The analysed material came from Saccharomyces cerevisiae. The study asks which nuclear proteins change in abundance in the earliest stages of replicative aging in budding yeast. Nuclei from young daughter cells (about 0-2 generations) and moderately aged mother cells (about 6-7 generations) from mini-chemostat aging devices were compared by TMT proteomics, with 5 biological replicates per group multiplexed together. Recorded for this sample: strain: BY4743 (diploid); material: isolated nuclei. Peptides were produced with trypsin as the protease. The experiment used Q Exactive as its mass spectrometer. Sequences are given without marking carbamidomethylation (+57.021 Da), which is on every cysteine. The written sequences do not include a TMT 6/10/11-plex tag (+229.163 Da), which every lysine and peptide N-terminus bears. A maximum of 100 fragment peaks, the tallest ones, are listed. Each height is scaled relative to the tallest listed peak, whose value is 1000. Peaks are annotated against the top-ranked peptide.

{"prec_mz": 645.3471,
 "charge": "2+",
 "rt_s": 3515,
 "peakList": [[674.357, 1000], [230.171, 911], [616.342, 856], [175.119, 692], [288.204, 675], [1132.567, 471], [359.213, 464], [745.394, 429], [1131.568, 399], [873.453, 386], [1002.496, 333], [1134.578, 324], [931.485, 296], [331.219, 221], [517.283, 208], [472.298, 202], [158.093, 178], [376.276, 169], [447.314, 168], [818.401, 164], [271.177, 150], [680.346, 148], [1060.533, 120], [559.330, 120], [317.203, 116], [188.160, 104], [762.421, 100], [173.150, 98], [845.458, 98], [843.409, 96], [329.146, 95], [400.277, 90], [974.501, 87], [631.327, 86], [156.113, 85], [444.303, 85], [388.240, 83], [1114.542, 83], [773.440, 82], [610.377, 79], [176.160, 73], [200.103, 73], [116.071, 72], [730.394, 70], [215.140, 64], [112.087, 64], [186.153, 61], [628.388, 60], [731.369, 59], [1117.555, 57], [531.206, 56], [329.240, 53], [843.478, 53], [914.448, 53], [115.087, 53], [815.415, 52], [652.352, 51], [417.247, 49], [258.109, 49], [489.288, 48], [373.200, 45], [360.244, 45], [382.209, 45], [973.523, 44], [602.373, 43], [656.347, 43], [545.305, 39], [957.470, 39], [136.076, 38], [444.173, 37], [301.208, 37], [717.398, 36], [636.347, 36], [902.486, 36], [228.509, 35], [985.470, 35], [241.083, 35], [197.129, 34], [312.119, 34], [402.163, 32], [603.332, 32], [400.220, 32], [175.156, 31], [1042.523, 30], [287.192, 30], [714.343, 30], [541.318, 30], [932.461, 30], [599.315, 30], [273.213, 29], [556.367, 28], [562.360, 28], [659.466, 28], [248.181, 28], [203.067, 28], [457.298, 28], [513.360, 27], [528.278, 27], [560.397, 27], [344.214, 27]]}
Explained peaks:
y1: 175.12
y2: 288.20
y3: 417.25
y4: 545.31
y5: 616.34
y6: 731.37
y7: 818.40
y8: 931.49
b1: 359.21
b2: 472.30
b3: 559.33
b4: 674.36
b5: 745.39
b6: 873.45
b7: 1002.50
y1-NH3: 158.09
y2-NH3: 271.18
y3-NH3: 400.22
y4-NH3: 528.28
y5-NH3: 599.32
y6-NH3: 714.34
b3-H2O: 541.32
b4-H2O: 656.35
b7-NH3: 985.47
a1: 331.22
a2: 444.30
a5: 717.40
a6: 845.46
a7: 974.50
precursor-H2O++: 636.35
int. AQ: 200.10
int. SD: 203.07
int. QE: 258.11
int. AQE: 329.15
int. SDAQ: 402.16
int. DAQE: 444.17
immonium R-NH3: 112.09
cleaved tag: 230.17
Possible identities:
#1 EISDAQEIR (high)
Formula: C51[13C]4H93N14[15N]O20; Theoretical neutral mass: 1288.6826 Da; Precursor error: -2.3 ppm; Intensity explained: 63%; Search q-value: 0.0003; Protein: External NADH-ubiquinone oxidoreductase 1, mitochondrial (NDE1, P40215); Residues: 243-251; Observed mass: 1288.680 Da
Likely interfering peptide: SAEYYAK [z=2] - y1 376.28, b2 388.24, y2 447.31, b3 517.28, y3 610.38, b4 680.35, y4 773.44, b5 843.41, y5 902.49, b6 914.45, y6 973.52